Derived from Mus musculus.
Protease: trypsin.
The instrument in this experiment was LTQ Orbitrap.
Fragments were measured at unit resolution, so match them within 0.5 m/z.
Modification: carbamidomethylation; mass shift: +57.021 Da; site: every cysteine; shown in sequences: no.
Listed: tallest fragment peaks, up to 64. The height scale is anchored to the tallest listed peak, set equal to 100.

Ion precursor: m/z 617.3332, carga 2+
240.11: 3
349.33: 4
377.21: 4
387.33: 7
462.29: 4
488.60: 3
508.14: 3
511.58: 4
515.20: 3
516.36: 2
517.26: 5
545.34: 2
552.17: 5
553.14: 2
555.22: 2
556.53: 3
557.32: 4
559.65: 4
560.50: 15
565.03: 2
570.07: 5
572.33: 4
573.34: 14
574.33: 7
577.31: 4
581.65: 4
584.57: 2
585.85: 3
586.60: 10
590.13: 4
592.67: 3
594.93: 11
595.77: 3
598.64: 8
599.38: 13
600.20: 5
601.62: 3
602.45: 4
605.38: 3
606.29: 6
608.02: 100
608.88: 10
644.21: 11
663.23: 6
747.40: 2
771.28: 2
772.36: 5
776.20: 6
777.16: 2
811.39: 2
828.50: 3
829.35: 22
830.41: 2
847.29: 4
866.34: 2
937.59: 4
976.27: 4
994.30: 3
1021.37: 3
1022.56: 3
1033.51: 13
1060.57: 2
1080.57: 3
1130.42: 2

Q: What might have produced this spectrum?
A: LSGFGQSGIFSK[+6.0201] [0.99]

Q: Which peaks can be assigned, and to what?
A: a4 at 377.21; b5 at 462.29; y5 at 557.32; b6-H2O at 572.33; b6-NH3 at 573.34; b6-NH3 isotope at 574.33; b6 at 590.13; parent-H2O++ at 608.02; y6 at 644.21; y7 at 772.36; y8-H2O at 811.39; y8 or b9-H2O at 829.35; b9 at 847.29; y10 at 1033.51

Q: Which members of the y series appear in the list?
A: y5, y6, y7 and y10.

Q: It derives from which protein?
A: Alpha-methylacyl-CoA racemase (Amacr, O09174), residues 106 to 117.

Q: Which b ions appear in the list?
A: b5, b6 and b9.